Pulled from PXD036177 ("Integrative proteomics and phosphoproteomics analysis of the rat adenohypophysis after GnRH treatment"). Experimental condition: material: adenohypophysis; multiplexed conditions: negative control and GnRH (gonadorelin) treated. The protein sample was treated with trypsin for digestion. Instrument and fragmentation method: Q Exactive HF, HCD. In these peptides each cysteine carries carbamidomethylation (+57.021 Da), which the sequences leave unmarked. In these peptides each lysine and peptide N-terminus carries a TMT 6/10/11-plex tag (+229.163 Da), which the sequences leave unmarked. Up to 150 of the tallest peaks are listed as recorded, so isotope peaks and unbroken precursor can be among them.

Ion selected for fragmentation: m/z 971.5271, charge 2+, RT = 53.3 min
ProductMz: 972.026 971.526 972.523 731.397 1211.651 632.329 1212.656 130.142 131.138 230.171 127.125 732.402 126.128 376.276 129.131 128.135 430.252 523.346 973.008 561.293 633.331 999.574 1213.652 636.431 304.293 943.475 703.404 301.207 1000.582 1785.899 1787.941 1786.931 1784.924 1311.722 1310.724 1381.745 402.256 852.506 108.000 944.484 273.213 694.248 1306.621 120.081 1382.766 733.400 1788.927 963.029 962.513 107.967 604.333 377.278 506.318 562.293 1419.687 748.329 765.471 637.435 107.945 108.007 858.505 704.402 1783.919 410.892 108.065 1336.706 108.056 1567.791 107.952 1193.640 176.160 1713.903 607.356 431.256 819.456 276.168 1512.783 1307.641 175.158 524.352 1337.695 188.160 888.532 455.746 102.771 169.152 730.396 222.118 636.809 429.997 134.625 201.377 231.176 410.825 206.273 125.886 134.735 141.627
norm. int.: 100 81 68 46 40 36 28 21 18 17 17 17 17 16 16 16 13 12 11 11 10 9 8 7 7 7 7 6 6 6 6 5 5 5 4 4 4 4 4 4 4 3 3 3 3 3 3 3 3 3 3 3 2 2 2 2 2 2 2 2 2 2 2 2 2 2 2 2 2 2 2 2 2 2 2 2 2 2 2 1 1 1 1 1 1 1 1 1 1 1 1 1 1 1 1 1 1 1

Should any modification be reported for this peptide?
Modifications to report: none.

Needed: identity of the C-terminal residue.
That is lysine (K).

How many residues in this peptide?
Peptide length = 13 residues.

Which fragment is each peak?
120.08: F immonium, 126.13: reporter, 127.13: reporter, 128.14: reporter, 129.13: reporter, 130.14: reporter, 131.14: reporter, 230.17: intact tag, 231.18: intact tag iso1, 273.21: a1, 301.21: b1, 376.28: y1, 377.28: y1 iso1, 402.26: a2, 430.25: b2, 431.26: b2 iso1, 506.32: y2-NH3, 523.35: y2, 524.35: y2 iso1, 561.29: b3, 562.29: b3 iso1, 604.33: a4, 632.33: b4, 633.33: b4 iso1, 636.43: y3, 637.44: y3 iso1, 703.40: a5, 704.40: a5 iso1, 731.40: b5, 732.40: b5 iso1, 733.40: b5 iso2, 765.47: y4, 852.51: y5, 943.48: b7, 944.48: b7 iso1, 962.51: prec-H2O²⁺, 971.53: prec²⁺, 972.03: prec²⁺ iso1, 972.52: prec²⁺ iso2, 999.57: y6, 1000.58: y6 iso1, 1193.64: y8-H2O, 1211.65: y8, 1212.66: y8 iso1, 1213.65: y8 iso2, 1306.62: b10, 1310.72: y9, 1311.72: y9 iso1, 1381.75: y10, 1419.69: b11, 1512.78: y11

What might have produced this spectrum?
* AEMAVPDFSELFK [near certain]

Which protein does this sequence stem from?
Endoplasmic reticulum transmembrane helix translocase (Atp13a1, A6KAB6), residues 221 to 233.

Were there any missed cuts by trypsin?
It has none.